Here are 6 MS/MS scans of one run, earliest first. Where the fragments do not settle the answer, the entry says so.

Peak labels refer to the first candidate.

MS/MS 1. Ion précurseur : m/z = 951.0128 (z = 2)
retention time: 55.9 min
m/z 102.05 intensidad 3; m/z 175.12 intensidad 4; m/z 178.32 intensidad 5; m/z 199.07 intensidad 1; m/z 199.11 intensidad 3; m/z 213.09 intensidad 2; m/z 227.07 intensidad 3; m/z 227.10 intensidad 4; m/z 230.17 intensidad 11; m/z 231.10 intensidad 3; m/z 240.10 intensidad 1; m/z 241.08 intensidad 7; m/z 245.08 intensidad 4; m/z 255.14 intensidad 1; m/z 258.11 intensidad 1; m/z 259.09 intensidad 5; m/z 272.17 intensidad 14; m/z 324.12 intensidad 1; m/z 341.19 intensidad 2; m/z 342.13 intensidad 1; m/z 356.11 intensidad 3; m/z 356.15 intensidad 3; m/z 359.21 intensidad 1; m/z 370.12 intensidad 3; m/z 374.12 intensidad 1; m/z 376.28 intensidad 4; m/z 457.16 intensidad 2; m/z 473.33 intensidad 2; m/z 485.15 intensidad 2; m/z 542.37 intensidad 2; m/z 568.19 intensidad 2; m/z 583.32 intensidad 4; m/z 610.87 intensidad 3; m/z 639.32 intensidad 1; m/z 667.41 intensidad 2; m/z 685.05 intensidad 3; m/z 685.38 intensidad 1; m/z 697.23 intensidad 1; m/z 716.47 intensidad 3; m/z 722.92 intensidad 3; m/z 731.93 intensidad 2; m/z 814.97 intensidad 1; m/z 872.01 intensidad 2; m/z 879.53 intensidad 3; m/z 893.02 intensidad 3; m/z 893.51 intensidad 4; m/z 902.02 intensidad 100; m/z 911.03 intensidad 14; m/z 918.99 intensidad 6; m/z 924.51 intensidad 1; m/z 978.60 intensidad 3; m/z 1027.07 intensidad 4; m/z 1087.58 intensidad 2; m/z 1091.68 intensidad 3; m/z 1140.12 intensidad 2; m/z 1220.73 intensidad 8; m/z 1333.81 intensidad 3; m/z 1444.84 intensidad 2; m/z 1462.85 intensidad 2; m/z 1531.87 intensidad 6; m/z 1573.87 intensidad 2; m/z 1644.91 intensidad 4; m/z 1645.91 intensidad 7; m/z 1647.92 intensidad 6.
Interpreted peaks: 102.05 is imm(E); 175.12 is y1; 230.17 is intact tag; 255.14 is y2-NH3; 272.17 is y2; 341.19 is y3-H3PO4; 359.21 is b1; 583.32 is y5-H3PO4; 610.87 is b6++; 667.41 is b7++; 716.47 is b2; 722.92 is b8-H2O++; 731.93 is b8++; 814.97 is b10-H3PO4++; 879.53 is b3; 902.02 is parent-H3PO4++; 924.51 is y8-H3PO4; 978.60 is b4; 1087.58 is y9-H3PO4; 1091.68 is b5; 1220.73 is b6; 1333.81 is b7; 1444.84 is b8-H2O; 1462.85 is b8; 1531.87 is b9-H3PO4
Hits:
* [+229.1629]-EK[+229.1629]YVLELQ[+0.9840]S[+79.9663]PR | 90%

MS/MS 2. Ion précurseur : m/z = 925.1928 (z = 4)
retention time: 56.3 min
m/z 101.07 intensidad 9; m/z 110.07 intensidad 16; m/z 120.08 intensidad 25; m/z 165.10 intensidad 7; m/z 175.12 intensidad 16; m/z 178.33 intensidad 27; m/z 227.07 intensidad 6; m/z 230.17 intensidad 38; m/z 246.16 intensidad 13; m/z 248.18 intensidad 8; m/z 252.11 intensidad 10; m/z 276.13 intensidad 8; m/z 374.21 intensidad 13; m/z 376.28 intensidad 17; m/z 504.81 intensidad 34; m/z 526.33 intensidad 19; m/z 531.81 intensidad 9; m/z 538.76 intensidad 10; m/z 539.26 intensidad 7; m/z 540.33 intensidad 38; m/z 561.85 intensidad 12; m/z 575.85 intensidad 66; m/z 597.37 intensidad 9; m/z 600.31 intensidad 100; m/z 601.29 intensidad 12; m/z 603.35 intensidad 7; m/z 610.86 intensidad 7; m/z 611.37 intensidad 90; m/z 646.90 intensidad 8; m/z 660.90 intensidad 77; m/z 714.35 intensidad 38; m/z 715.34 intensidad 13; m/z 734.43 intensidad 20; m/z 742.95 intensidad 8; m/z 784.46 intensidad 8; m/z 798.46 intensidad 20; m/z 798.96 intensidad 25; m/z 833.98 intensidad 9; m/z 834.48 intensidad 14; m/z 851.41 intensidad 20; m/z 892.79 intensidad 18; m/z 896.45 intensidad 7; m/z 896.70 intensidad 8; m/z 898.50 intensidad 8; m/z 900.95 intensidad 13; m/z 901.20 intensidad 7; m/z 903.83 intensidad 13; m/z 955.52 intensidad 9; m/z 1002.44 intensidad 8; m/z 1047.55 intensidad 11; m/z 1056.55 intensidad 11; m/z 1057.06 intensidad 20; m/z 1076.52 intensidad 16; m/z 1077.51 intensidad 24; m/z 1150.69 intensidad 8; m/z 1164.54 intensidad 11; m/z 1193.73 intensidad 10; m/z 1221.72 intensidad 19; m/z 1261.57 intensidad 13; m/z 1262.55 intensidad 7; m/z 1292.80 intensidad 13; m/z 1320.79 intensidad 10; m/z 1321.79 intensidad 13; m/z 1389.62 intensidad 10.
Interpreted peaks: 101.07 is imm(Q); 110.07 is imm(H); 120.08 is imm(F); 175.12 is y1; 230.17 is intact tag; 246.16 is y2; 252.11 is internal-HN; 276.13 is internal-FQ; 374.21 is y3; 504.81 is b7++; 531.81 is b8-NH3++; 538.76 is y9++; 540.33 is b8++; 575.85 is b9++; 600.31 is y5; 611.37 is b10++; 660.90 is b11++; 714.35 is y6; 734.43 is b12++; 798.46 is b13++; 798.96 is b13++ isotope; 833.98 is b14++; 834.48 is b14++ isotope; 851.41 is y7; 898.50 is b15++; 955.52 is b16++; 1002.44 is y18-H3PO4++; 1047.55 is b18-H3PO4++; 1076.52 is y9; 1150.69 is b9; 1193.73 is a10; 1221.72 is b10; 1292.80 is a11; 1320.79 is b11; 1321.79 is b11 isotope; 1389.62 is y12-NH3
Hits:
* [+229.1629]-RLLGPQNAAAVFQAQ[+0.9840]NS[+79.9663]DVQDSPQHNPEQAR at M+1 | 40%
* [+229.1629]-RLLGPQNAAAVFQAQN[+0.9840]S[+79.9663]DVQDSPQHNPEQAR at M+1 | 40%

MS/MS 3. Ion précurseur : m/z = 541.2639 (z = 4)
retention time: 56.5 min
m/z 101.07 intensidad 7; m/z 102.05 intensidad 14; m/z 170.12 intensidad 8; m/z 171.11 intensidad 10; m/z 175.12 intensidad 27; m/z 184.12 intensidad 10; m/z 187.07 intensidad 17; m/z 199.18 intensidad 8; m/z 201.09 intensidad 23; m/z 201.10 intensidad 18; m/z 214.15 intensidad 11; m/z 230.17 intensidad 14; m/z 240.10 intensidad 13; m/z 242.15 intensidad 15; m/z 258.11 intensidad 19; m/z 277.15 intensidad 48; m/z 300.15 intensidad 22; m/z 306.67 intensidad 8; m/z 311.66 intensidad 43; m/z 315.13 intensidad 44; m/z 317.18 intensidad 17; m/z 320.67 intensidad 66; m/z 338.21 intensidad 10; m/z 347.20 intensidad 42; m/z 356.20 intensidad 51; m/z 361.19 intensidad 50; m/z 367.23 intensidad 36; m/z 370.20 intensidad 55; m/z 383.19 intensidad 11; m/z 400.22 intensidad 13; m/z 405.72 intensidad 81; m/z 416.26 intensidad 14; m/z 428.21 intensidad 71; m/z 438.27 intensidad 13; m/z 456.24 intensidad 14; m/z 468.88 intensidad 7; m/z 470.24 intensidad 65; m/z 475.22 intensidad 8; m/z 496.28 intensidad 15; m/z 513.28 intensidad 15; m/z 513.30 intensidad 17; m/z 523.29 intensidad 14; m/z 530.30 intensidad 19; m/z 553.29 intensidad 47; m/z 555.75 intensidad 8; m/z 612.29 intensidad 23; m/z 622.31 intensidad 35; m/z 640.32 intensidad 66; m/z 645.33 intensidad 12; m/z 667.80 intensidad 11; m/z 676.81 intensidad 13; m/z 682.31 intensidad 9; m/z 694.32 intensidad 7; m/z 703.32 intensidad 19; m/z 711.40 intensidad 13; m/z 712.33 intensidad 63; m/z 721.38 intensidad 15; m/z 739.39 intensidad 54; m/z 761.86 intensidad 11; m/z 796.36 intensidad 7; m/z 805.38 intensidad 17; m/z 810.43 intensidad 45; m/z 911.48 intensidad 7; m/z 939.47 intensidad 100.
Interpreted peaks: 101.07 is imm(Q); 102.05 is imm(E); 171.11 is internal-VA; 175.12 is y1; 184.12 is b1++; 187.07 is internal-AD; 201.09 is internal-AE; 214.15 is internal-QI-CO; 230.17 is intact tag; 242.15 is internal-QI; 277.15 is b3++; 300.15 is internal-VAE; 311.66 is b4-H2O++; 320.67 is b4++; 361.19 is b5-H2O++; 367.23 is b1; 370.20 is b5++; 405.72 is b6++; 416.26 is y3; 438.27 is b2; 456.24 is internal-IDNL; 470.24 is b7++; 513.28 is y4-NH3; 530.30 is y4; 553.29 is b3; 555.75 is y9++; 612.29 is y10++; 622.31 is b4-H2O; 640.32 is b4; 645.33 is y5; 667.80 is y11-H2O++; 676.81 is y11++; 703.32 is y12-H2O++; 711.40 is a5; 712.33 is y12++; 721.38 is b5-H2O; 739.39 is b5; 761.86 is y13++; 796.36 is y14-H2O++; 805.38 is y14++; 810.43 is b6; 911.48 is a7; 939.47 is b7
Hits:
* [+229.1629]-HADSVAELGEQIDNLQR and a calcium ion in place of two protons (+37.947 Da), position not fixed by the fragments | 90%

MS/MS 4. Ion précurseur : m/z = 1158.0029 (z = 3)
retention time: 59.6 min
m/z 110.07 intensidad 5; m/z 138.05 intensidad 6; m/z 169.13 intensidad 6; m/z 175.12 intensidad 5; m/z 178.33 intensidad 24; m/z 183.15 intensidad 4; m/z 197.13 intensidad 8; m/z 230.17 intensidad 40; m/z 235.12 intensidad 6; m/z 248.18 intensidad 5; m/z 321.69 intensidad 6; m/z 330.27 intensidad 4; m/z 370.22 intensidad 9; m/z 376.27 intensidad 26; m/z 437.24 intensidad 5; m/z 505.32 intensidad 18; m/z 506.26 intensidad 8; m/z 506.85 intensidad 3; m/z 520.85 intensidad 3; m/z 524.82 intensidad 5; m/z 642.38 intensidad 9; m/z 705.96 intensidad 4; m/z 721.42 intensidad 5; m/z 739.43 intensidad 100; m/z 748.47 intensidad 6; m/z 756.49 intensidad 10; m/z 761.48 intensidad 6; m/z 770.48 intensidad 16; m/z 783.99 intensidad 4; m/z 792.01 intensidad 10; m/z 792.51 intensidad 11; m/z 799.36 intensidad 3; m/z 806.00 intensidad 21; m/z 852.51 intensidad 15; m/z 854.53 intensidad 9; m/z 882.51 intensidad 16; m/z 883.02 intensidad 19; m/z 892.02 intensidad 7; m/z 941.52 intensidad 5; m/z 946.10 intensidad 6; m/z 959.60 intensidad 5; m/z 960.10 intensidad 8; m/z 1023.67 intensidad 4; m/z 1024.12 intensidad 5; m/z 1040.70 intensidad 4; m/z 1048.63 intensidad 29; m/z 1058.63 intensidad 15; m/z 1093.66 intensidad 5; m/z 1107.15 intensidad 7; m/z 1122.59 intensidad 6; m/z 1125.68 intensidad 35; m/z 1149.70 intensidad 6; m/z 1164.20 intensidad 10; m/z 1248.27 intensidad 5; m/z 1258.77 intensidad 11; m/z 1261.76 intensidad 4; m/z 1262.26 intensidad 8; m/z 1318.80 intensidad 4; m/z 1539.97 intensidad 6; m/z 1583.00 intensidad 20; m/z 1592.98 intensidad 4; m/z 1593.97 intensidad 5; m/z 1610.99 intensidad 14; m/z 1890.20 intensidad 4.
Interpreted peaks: 110.07 is imm(H); 169.13 is internal-PV-CO; 197.13 is internal-PV; 230.17 is intact tag; 235.12 is internal-PH; 321.69 is y3++; 370.22 is y4++; 376.27 is y1; 505.32 is y2; 520.85 is b5++; 524.82 is y7++; 642.38 is y3; 721.42 is y4-H2O; 739.43 is y4; 761.48 is b10-H2O++; 770.48 is b10++; 806.00 is b11++; 852.51 is y5; 854.53 is b12++; 959.60 is b14++; 960.10 is b14++ isotope; 1023.67 is b5-NH3; 1040.70 is b5; 1048.63 is y7; 1258.77 is y9; 1539.97 is b10; 1583.00 is a11; 1592.98 is b11-H2O; 1593.97 is b11-NH3; 1610.99 is b11
Hits:
* [+229.1629]-SK[+229.1629]RPIPISTTAPPIQS[+79.9663]PLPVIPHQ[+0.9840]K[+229.1629] at M+1 | 80%

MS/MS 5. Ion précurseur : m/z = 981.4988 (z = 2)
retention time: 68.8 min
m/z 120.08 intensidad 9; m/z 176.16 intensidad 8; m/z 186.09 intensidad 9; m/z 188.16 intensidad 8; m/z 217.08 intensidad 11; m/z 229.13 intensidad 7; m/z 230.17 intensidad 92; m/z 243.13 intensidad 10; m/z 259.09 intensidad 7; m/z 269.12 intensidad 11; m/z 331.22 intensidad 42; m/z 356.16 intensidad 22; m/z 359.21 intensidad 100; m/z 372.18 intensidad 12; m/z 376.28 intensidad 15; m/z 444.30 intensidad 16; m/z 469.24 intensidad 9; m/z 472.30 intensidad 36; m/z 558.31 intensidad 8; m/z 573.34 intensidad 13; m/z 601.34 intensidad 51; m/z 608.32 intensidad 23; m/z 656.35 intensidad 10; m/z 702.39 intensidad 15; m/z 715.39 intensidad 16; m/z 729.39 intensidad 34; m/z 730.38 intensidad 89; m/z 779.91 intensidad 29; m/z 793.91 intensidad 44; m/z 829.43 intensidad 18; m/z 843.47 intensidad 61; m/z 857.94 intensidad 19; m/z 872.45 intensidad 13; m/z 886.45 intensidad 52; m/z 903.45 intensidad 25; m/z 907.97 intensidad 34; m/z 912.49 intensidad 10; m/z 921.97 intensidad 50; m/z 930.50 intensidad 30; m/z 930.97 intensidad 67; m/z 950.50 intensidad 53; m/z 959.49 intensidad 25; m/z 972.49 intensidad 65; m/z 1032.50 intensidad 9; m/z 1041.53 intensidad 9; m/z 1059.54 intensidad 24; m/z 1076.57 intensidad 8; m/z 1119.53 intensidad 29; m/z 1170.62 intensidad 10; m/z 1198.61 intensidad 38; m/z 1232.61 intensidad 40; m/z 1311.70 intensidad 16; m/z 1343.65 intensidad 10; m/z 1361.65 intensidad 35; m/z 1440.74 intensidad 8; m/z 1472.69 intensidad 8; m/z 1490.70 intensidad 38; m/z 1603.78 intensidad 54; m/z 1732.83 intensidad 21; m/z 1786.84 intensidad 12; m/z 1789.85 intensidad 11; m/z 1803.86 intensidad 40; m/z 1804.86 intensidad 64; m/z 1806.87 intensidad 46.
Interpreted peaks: 186.09 is internal-AGG; 217.08 is internal-SE; 230.17 is intact tag; 243.13 is internal-LE; 259.09 is internal-EE; 331.22 is a1; 359.21 is b1; 372.18 is internal-LEE; 444.30 is a2; 472.30 is b2; 573.34 is a3; 601.34 is b3; 608.32 is b8++; 656.35 is b9-NH3++; 702.39 is a4; 729.39 is b10++; 730.38 is b4; 793.91 is b11++; 829.43 is b12++; 843.47 is b5; 857.94 is b13++; 886.45 is b14++; 903.45 is y9; 912.49 is b6-H2O; 921.97 is b15++; 930.50 is b6; 972.49 is parent-H2O++; 1032.50 is y10; 1041.53 is b7-H2O; 1059.54 is b7; 1119.53 is y11; 1198.61 is b8-NH3; 1232.61 is y12; 1311.70 is b9-NH3; 1343.65 is y13-H2O; 1361.65 is y13; 1440.74 is b10-NH3; 1472.69 is y14-H2O; 1490.70 is y14; 1603.78 is y15
Hits:
* [+229.1629]-ELEEISERLEEAGGAT | 99%

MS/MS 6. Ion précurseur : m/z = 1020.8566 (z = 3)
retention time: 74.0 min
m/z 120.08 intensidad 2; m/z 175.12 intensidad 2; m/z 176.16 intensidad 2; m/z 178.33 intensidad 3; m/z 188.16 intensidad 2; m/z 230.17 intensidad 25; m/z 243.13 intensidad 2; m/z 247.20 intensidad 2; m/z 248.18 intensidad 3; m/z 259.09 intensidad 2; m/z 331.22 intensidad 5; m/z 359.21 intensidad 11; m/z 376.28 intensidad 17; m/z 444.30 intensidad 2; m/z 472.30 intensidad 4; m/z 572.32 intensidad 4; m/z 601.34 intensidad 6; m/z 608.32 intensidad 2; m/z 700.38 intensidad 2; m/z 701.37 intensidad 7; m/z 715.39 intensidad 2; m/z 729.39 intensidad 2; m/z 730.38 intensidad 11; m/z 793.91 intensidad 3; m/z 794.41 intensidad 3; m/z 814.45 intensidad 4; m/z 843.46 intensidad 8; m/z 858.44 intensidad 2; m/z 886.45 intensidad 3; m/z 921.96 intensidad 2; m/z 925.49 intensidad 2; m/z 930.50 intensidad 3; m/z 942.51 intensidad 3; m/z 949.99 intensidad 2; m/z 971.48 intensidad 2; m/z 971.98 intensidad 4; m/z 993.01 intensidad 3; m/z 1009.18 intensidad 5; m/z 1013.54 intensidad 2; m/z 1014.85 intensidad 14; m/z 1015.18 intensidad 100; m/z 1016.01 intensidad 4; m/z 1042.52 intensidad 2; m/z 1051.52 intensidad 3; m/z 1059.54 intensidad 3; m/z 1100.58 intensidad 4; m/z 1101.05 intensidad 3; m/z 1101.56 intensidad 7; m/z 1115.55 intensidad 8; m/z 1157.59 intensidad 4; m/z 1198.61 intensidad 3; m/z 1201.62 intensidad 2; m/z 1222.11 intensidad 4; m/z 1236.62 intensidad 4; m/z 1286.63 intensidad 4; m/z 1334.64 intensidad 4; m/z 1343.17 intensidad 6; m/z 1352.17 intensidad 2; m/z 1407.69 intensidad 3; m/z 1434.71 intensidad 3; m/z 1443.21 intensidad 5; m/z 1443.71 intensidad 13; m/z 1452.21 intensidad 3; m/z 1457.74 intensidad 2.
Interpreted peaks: 230.17 is intact tag; 243.13 is internal-LE; 259.09 is internal-EE; 331.22 is a1; 359.21 is b1; 376.28 is y1; 444.30 is a2; 472.30 is b2; 601.34 is b3; 608.32 is b8++; 729.39 is b10++; 730.38 is b4; 793.91 is b11++; 794.41 is b11++ isotope; 843.46 is b5; 886.45 is b14++; 921.96 is b15++; 930.50 is b6; 993.01 is y17-NH3++; 1014.85 is parent-H2O+++; 1015.18 is parent-NH3+++; 1016.01 is b17++; 1042.52 is b18-H2O++; 1051.52 is b18++; 1059.54 is b7; 1101.05 is y19-NH3++; 1115.55 is b19++; 1157.59 is y20-NH3++; 1198.61 is b8-NH3; 1222.11 is y21-NH3++; 1286.63 is y22-NH3++; 1334.64 is b23-NH3++
Hits:
* [+229.1629]-ELEEISERLEEAGGATSAQVE[-18.0106]MNK[+229.1629] | 80%

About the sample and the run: Material from Mus musculus was analysed. Conditions of this sample: strain: C57BL/6J; material: quadriceps muscle; extract: TiO2 phosphopeptide enrichment (acetyl-lysine flow-through); sex: female; mixed groups: young, aged, aged + Corylin, pooled reference. Protein cleavage by trypsin. Data were collected on Orbitrap Fusion Lumos.